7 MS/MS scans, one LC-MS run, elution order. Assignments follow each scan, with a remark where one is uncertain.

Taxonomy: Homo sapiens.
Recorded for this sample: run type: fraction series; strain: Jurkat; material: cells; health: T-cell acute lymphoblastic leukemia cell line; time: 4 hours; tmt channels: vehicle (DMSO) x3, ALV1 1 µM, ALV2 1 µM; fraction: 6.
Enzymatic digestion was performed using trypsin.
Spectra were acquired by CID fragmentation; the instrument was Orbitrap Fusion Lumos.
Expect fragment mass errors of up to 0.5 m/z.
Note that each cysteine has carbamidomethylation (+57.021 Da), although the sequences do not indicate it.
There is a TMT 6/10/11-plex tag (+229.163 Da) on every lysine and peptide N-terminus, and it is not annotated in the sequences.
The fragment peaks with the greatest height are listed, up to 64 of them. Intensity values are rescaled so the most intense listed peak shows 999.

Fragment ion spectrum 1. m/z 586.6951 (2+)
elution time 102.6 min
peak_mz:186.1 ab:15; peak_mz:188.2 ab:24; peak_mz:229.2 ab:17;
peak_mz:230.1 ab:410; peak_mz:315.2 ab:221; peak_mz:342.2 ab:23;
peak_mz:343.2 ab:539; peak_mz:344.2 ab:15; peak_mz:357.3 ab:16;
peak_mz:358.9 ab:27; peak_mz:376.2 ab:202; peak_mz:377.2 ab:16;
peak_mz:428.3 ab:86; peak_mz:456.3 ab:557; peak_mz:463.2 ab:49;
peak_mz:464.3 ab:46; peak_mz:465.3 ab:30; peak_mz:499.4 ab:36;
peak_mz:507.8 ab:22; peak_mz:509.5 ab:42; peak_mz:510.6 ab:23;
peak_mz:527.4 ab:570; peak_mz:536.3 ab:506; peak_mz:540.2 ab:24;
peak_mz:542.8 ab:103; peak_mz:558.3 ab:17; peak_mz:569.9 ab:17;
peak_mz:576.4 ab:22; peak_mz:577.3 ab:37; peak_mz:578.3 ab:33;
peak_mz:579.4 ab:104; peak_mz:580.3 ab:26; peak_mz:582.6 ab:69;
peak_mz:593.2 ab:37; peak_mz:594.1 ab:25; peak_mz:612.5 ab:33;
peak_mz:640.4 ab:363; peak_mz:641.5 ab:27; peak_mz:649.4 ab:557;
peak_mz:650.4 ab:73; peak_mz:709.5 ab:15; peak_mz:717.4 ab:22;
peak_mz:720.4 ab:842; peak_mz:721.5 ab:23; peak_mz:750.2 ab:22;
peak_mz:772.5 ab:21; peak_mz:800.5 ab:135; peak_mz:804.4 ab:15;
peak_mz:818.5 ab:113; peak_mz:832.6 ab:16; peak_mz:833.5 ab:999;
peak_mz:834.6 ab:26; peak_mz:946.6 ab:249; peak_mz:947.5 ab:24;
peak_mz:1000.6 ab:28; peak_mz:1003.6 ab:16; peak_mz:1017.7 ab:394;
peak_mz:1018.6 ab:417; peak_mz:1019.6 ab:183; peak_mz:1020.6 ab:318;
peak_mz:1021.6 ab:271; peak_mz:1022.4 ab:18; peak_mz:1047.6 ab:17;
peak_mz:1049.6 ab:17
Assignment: unknown

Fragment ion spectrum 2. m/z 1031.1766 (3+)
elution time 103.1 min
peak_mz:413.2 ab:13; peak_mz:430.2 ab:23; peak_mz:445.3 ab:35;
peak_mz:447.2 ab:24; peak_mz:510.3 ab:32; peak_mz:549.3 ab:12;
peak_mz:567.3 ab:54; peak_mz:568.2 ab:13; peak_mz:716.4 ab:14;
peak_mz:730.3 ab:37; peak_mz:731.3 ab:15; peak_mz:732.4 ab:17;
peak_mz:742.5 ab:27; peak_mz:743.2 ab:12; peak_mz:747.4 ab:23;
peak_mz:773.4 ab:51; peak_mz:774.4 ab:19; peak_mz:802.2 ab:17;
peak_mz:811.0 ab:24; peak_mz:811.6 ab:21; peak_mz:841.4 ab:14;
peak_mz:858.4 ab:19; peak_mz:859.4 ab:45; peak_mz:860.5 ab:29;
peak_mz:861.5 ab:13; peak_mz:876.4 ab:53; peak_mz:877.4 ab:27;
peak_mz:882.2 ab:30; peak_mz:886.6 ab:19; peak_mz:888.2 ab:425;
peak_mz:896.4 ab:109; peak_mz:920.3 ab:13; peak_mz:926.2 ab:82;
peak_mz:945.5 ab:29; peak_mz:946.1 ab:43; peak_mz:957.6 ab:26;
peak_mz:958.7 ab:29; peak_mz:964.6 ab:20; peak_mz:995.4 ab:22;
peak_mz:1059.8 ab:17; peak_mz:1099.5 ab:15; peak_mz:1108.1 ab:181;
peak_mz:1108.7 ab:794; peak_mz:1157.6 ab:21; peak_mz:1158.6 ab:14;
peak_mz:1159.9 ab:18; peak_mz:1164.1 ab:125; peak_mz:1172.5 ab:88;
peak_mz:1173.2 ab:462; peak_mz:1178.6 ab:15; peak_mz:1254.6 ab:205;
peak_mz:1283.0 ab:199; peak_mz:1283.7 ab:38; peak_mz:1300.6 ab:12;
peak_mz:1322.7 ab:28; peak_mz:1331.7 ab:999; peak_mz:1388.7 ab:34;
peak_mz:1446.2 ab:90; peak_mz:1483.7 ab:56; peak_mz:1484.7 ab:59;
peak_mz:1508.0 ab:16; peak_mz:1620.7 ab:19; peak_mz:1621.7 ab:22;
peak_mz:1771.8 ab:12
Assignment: unidentified

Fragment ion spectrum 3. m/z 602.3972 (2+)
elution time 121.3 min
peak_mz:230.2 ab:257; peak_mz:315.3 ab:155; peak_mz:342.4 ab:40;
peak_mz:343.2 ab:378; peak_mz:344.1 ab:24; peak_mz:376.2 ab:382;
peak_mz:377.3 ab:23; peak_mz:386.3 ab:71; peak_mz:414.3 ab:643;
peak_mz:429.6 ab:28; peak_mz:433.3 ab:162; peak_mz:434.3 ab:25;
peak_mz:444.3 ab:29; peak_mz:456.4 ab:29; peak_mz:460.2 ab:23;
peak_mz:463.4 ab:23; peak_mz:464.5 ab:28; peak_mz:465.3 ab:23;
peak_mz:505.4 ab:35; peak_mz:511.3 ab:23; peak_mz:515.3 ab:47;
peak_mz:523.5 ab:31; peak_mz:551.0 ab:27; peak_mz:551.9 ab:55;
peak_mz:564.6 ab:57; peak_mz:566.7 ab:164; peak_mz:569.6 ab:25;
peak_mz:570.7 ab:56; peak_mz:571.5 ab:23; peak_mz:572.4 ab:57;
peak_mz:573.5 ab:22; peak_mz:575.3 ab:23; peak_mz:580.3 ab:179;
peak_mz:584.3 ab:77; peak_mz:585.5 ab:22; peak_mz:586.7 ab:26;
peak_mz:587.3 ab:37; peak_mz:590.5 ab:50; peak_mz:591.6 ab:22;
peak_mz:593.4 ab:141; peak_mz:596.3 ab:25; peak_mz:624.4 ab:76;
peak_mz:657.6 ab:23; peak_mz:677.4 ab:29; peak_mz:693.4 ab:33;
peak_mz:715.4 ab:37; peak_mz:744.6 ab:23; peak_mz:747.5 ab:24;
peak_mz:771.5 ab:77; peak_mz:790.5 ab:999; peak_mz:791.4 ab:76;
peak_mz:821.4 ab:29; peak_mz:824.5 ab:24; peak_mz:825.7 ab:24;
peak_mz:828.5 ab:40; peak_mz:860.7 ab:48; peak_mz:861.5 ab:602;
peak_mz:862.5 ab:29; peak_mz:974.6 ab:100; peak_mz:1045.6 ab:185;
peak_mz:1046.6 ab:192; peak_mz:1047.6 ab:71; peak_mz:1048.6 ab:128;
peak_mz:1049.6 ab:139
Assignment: IAPIFGK
Match probability: 90%
Alternatives: none close
Assigned peaks: 315.3 is a1 | 343.2 is b1 | 376.2 is y1 | 377.3 is y1 M+1 | 386.3 is a2 | 414.3 is b2 | 433.3 is y2 | 434.3 is y2 M+1 | 511.3 is b3 | 580.3 is y3 | 593.4 is precursor-H2O 2+ | 624.4 is b4 | 693.4 is y4 | 771.5 is b5 | 790.5 is y5 | 791.4 is y5 M+1 | 828.5 is b6 | 861.5 is y6 | 862.5 is y6 M+1

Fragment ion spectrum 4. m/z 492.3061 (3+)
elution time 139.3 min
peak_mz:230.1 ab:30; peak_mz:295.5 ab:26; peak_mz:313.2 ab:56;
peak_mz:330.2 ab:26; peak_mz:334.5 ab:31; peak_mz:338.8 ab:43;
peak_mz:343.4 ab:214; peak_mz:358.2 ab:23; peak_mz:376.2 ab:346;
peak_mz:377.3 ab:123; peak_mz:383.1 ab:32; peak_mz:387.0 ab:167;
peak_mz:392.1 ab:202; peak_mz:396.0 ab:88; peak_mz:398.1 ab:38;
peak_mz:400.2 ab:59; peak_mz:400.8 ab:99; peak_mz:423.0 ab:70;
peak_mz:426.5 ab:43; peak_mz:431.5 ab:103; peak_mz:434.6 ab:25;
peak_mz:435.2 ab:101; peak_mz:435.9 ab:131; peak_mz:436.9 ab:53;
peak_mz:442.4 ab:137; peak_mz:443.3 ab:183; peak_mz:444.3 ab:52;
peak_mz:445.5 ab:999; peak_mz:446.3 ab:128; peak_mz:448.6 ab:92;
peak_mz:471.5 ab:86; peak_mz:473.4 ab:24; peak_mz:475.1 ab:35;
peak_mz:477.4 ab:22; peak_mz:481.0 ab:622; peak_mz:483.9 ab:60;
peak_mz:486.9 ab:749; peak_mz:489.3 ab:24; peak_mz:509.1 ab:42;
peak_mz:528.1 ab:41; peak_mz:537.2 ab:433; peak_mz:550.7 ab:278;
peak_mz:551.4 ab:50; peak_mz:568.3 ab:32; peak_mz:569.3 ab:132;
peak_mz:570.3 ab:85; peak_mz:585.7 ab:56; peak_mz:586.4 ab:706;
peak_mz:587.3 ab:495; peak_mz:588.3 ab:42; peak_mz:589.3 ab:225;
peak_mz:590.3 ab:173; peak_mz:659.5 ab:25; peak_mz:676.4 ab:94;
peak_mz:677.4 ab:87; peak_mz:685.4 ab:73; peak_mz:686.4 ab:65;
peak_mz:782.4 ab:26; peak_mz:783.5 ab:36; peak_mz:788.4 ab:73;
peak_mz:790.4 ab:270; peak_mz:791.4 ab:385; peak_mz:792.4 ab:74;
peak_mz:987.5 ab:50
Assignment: LRSVSPTEK
Match probability: 30%
Alternatives: another sequence or form 70%
Assigned peaks: 358.2 is y1-H2O | 376.2 is y1 | 377.3 is y1 M+1 | 387.0 is b5 2+ or y5-H2O 2+ | 396.0 is y5 2+ | 435.2 is b6 2+ | 445.5 is y6 2+ | 550.7 is b8 2+ | 568.3 is b3-H2O | 569.3 is b3-NH3 | 586.4 is b3 | 589.3 is y3-NH3 | 685.4 is b4 | 790.4 is y5

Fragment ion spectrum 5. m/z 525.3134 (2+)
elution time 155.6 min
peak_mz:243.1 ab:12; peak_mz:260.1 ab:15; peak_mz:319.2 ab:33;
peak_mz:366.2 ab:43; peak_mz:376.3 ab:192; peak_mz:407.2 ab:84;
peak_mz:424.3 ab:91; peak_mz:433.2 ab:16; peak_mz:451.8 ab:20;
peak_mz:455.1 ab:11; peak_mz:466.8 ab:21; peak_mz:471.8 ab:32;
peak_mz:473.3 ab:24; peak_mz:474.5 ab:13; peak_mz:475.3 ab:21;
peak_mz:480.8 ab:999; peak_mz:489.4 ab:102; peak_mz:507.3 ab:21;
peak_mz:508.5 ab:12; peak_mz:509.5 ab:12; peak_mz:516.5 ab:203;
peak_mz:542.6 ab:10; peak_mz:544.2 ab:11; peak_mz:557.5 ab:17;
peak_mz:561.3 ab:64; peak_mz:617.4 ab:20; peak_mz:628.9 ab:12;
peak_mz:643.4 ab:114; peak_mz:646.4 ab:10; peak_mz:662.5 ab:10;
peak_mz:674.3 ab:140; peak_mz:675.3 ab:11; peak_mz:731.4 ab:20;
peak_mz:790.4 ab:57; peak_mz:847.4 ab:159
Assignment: not identified

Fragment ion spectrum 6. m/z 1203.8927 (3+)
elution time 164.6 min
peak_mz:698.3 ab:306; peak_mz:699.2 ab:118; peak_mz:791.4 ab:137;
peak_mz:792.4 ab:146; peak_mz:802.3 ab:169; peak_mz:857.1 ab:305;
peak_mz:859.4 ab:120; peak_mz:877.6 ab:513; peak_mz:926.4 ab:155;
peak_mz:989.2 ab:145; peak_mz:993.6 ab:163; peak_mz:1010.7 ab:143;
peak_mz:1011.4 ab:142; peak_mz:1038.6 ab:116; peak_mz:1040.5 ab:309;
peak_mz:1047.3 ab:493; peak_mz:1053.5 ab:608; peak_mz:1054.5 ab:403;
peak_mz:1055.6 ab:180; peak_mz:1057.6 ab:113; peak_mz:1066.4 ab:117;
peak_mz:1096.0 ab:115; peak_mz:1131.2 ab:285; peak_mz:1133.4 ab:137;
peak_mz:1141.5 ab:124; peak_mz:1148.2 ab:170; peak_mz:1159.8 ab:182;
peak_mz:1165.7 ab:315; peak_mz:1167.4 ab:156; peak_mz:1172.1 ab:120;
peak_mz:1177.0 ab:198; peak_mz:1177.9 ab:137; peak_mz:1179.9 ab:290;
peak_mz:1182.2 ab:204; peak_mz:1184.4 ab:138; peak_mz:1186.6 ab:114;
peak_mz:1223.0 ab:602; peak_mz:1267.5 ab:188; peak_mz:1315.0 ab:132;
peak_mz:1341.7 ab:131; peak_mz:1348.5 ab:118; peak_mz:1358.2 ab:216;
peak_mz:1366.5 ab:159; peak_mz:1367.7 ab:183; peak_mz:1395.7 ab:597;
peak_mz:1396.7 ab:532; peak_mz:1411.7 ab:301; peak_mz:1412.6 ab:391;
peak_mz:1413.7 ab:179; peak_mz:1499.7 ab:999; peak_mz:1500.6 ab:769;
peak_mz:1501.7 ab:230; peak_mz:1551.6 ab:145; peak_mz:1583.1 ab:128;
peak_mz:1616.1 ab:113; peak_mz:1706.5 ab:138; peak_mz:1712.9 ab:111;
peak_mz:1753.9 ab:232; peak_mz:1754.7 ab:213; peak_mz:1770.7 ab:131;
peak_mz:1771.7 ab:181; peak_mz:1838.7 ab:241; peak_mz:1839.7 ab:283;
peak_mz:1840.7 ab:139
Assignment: no reliable match

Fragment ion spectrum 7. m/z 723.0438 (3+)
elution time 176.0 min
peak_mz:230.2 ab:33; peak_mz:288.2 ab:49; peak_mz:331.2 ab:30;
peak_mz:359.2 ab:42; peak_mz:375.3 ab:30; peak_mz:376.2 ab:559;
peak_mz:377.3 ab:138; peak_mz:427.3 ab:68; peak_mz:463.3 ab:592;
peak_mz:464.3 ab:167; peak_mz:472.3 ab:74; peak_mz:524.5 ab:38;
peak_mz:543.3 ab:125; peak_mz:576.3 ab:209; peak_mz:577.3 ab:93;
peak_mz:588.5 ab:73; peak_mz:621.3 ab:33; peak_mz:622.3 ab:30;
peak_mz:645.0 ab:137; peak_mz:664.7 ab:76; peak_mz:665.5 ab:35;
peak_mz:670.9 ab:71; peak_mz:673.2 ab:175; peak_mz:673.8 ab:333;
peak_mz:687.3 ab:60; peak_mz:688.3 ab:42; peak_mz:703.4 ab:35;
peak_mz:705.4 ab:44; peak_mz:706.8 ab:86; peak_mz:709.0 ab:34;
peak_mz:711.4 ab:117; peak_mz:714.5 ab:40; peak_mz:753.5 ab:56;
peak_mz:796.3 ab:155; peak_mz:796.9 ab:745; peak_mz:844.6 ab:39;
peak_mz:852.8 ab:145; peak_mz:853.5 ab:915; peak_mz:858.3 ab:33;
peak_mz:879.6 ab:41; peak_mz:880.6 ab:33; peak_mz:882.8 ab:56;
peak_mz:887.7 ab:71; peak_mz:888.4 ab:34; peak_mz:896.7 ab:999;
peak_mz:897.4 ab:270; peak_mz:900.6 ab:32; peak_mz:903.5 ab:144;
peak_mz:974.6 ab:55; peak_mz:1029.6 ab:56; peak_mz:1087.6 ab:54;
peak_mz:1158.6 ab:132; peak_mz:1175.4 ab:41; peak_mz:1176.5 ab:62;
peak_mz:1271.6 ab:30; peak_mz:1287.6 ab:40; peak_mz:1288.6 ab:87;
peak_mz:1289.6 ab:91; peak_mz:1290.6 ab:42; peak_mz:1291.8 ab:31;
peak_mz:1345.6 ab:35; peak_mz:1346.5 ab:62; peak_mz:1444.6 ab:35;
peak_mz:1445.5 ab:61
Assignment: M[Oxidation]FYGNSDDIGVFLSK
Match probability: 99%
Alternatives: none close
Assigned peaks: 359.2 is y1-NH3 | 376.2 is y1 | 463.3 is y2 | 464.3 is y2 M+1 | 576.3 is y3 | 577.3 is y3 M+1 | 645.0 is b9 2+ | 673.2 is b10 2+ | 687.3 is b3 | 703.4 is y11-H2O 2+ | 705.4 is y4-H2O | 796.3 is b12 2+ | 852.8 is b13 2+ | 858.3 is b5 | 879.6 is y6 | 896.7 is b14 2+ | 974.6 is y7-H2O | 1175.4 is b8 | 1288.6 is b9 | 1345.6 is b10 | 1444.6 is b11